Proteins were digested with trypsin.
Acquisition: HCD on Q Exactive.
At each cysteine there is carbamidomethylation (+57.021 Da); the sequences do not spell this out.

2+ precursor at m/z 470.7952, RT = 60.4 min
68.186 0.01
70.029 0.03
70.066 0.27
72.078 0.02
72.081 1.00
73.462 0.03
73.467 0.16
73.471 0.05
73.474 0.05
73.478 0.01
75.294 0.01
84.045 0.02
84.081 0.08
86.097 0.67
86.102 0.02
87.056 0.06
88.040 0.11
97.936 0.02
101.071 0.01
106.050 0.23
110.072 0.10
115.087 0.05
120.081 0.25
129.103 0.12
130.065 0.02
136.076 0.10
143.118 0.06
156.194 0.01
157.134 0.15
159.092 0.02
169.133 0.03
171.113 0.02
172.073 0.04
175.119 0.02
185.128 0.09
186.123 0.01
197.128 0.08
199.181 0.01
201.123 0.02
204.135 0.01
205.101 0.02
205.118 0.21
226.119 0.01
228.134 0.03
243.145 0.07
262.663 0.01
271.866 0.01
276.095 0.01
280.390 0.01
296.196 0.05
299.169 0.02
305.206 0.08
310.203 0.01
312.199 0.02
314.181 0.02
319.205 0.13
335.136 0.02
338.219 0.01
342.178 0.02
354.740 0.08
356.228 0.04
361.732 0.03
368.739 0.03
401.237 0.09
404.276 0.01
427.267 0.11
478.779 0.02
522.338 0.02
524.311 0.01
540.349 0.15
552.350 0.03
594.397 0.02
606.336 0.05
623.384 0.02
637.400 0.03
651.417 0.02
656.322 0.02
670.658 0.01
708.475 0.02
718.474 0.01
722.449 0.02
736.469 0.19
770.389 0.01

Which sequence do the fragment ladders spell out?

With a charge of 2+, the precursor at m/z 470.7952 amounts to 939.576 Da as a neutral molecule.

y ions in order from the C-terminus, measured from water plus a proton (19.018):
y1 106.050: +87.032 = S
y2 205.118: +99.068 = V
y4 401.237: +196.119 = a gap (could be P + V, in either order)
Last y ion to MH+: 539.35 = a gap (residues unknown)

b ions in order from the N-terminus, measured from a proton (1.007):
b2 185.128: +184.121 = a gap (could be A + L/I, in either order)
b3 299.169: +114.041 = N
b4 427.267: +128.098 = K
b5 540.349: +113.082 = L/I
b6 637.400: +97.051 = P
b7 736.469: +99.069 = V
Whole peptide (MH+, less water) minus the last b ion: 186.10 = a gap (could be S + V, in either order)

Sequence with mass gaps: [184.121 Da]NKLPVVS. Leu and Ile weigh the same, so both are written L.

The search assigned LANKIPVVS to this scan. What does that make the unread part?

The gap of 184.121 is LA, calculated 184.121.
The peptide's calculated mass is 939.575 Da.

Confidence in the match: very strong, 99%
Explained peaks:
70.066 → immonium P
72.081 → immonium V
84.081 → immonium K-NH3
86.097 → immonium L/I
87.056 → immonium N
88.040 → y1-H2O+
106.050 → y1+
157.134 → a2+
169.133 → int(PV-CO)
185.128 → b2+
197.128 → int(PV)
205.118 → y2+
243.145 → int(NK)
296.196 → int(PVV)
299.169 → b3+
310.203 → b6-H2O++
314.181 → int(ANK)
319.205 → b6++
356.228 → int(NKI)
368.739 → b7++
401.237 → y4+
427.267 → b4+
522.338 → b5-H2O+
540.349 → b5+
637.400 → b6+
708.475 → a7+
736.469 → b7+